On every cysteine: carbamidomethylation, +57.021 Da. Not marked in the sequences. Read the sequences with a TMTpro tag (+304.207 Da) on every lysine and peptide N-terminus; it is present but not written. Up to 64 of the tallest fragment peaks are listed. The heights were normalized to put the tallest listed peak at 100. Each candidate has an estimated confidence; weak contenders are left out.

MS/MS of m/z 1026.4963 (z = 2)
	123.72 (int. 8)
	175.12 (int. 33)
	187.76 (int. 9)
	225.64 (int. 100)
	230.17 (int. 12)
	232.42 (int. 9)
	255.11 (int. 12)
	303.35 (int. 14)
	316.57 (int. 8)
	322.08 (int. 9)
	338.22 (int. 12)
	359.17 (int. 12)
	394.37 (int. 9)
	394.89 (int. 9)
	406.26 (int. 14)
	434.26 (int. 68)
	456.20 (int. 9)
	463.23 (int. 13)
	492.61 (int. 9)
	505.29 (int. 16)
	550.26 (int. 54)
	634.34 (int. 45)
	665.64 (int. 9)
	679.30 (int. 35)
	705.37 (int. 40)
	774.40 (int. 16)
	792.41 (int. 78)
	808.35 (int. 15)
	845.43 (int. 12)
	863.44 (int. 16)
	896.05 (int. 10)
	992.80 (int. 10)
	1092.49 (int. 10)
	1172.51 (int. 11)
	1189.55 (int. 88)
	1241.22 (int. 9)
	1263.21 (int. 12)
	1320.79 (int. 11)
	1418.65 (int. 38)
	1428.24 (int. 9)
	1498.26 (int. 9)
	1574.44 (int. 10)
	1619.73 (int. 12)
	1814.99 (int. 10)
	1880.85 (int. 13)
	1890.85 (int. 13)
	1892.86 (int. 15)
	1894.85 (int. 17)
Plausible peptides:
  EAEASAPGVQEESSSNR [99%]
Molecular formula: C76[13C]7H135N23[15N]2O35 | Monoisotopic mass: 2050.9728 Da | Error: +2.6 ppm | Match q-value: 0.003 | Species: Rattus norvegicus | Stretches of unproven order: G8-Q10, S14-N16
Explained peaks:
m/z 175.12: y(1)
m/z 463.23: y(4)
m/z 550.26: y(5)
m/z 679.30: y(6)
m/z 808.35: y(7)
m/z 1092.49: y(10)
m/z 1189.55: y(11)
m/z 1418.65: y(14)
m/z 434.26: b(1)
m/z 505.29: b(2)
m/z 634.34: b(3)
m/z 705.37: b(4)
m/z 792.41: b(5)
m/z 863.44: b(6)
m/z 359.17: y(3)-NH3
m/z 1172.51: y(11)-NH3
m/z 774.40: b(5)-H2O
m/z 845.43: b(6)-H2O
m/z 406.26: a(1)

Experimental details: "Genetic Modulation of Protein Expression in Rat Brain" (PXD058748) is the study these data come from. The origin of the sample is Rattus norvegicus. The peptides come from proteins digested with trypsin. MS/MS on Orbitrap Fusion, fragmentation by HCD.